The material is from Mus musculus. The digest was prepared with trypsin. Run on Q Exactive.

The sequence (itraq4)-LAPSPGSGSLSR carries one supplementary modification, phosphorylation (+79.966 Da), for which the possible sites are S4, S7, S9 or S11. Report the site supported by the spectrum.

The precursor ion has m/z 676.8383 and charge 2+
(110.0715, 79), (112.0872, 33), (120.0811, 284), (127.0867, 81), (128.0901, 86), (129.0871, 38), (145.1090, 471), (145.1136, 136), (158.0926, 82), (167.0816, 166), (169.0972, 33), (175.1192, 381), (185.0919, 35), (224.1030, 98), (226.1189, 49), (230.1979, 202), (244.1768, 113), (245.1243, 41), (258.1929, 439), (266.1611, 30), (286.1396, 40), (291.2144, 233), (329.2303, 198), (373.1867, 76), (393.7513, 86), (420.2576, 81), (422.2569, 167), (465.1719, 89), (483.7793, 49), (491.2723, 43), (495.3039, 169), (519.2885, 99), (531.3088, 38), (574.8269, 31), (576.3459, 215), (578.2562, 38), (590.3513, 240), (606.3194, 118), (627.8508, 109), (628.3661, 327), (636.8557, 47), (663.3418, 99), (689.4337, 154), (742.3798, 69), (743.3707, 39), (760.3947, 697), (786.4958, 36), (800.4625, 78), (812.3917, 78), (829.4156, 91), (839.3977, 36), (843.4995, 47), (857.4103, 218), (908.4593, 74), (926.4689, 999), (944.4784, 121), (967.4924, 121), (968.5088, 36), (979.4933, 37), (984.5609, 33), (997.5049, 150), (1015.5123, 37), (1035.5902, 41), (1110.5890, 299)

site: S4 | peptide: (itraq4)-LAPS(ph)PGSGSLSR. The signal assigned to y(6) at 606.3194, y(7) at 663.3418 and y(8) at 760.3947 is compatible with S4 and not with S7. y(6) at 606.3194, y(7) at 663.3418 and y(8) at 760.3947 can be matched with the modification on S4, but not with it on S9. y(6) at 606.3194, y(7) at 663.3418 and y(8) at 760.3947: consistent with S4, not with S11.

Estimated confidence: firm, 99%
Fragment matches: R-NH3 immonium 112.0872; cleaved tag 145.1090; y(1)-NH3 158.0926; int. AP 169.0972; y(1) 175.1192; a(1) 230.1979; y(2)-NH3 245.1243; b(1) 258.1929; b(2) 329.2303; b(4)-H3PO4 495.3039; y(5) 519.2885; y(6) 606.3194; parent-H3PO4++ 627.8508; y(7) 663.3418; y(8)-H2O 742.3798; y(8)-NH3 743.3707; y(8) 760.3947; y(9)-H3PO4 829.4156; y(10)-H3PO4 926.4689; y(11)-H3PO4 997.5049